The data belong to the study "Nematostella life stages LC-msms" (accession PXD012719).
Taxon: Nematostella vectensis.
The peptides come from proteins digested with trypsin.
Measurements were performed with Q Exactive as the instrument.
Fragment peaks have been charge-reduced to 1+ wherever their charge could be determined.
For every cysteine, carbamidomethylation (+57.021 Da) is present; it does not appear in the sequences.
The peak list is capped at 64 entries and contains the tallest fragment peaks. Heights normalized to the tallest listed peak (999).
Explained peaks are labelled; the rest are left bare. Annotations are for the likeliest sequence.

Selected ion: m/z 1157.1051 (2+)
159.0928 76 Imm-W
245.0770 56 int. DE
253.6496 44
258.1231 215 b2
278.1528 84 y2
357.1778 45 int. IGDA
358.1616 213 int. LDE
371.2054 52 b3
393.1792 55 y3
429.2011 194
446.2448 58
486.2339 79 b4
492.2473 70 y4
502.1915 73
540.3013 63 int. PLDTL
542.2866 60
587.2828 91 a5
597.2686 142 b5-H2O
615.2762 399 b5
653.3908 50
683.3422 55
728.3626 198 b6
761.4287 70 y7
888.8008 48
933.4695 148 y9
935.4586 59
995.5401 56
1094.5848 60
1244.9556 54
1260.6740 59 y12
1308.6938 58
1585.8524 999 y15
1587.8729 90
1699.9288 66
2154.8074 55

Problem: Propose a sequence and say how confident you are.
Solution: WALDEIPLDTLIGDAVVVDMK
Estimated probability: 99%

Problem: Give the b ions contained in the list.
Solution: b2, b3, b4, b5 and b6.

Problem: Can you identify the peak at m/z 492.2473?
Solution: m/z 492.2473 is y4: the last 4 residues (VDMK), charge 1+.